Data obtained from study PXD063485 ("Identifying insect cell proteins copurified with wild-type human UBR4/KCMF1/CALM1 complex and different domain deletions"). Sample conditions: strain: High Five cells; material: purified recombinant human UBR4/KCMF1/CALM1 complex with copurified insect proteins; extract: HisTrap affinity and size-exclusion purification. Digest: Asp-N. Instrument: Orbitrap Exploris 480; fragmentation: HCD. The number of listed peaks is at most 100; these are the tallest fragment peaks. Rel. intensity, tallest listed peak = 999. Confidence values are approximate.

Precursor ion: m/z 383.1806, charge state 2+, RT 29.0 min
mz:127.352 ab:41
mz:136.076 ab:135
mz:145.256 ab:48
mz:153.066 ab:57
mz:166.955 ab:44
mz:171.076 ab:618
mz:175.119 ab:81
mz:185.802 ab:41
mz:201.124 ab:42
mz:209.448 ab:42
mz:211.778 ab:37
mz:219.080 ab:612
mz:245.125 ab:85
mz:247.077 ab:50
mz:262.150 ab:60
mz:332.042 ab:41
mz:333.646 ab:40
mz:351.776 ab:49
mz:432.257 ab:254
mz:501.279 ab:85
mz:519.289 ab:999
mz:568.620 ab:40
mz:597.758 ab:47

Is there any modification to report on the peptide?
No, none.

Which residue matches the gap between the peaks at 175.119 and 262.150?
That is a gap of 87.031, so it matches serine (S) (residue mass 87.032).

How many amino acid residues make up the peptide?
Residue count: 7.

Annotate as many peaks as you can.
175.119: y1, 262.150: y2, 432.257: y4, 519.289: y5, 247.077: b2, 245.125: y2-NH3, 501.279: y5-H2O, 219.080: a2, 201.124: internal LS

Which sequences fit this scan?
DMSGLSR
Chance of being right: 99%

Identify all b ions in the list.
b2.

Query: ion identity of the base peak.
That's y5 at m/z 519.289, in other words the last 5 residues (SGLSR), charge 1+.